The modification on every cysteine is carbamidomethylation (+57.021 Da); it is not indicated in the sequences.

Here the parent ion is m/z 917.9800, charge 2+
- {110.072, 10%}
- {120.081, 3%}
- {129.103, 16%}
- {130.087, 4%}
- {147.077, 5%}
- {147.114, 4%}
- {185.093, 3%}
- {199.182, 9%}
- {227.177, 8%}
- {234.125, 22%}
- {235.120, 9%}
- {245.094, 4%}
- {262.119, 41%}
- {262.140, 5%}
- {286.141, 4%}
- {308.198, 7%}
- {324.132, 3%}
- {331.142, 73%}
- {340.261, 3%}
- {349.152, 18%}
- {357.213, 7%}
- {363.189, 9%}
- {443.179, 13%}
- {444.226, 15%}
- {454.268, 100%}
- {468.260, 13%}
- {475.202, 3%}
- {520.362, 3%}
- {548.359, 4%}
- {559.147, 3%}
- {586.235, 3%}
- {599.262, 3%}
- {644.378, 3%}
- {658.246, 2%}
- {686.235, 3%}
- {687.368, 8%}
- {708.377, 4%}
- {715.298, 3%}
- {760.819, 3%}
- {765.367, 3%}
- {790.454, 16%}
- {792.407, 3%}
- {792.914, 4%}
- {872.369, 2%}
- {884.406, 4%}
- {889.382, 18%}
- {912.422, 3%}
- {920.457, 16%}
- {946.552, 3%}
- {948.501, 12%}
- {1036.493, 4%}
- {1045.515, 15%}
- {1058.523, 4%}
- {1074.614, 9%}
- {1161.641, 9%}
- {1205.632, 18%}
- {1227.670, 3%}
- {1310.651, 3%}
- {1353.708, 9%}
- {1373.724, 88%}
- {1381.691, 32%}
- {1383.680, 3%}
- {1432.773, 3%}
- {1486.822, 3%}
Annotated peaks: 147.08 (y(1)), 357.21 (y(3)), 454.27 (y(4)), 790.45 (y(8)), 946.55 (y(9)), 1074.61 (y(11)), 1161.64 (y(12)), 1373.72 (y(14)), 687.37 (y(14)++), 1486.82 (y(15)), 262.12 (b(2)), 349.15 (b(3)), 1045.52 (b(10)), 1310.65 (b(13)), 1381.69 (b(14)), 245.09 (b(2)-NH3), 331.14 (b(3)-H2O), 444.23 (b(4)-H2O), 872.37 (b(9)-NH3), 234.13 (a(2)), 308.20 (PPL internal), 120.08 (imm. F)
ID: NFSLPDSGARPPAAPPLQ - firm
PTMs: none | Elemental formula: C82H127N23O25 | Theoretical neutral mass: 1833.9373 Da | Error: +4.4 ppm | Species: Homo sapiens | Residues whose order the peaks leave open: N1-F2, P5-D6, G8-A9, P11-A13, P16-L17

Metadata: Sample organism: Homo sapiens. Fragmentation | HCD.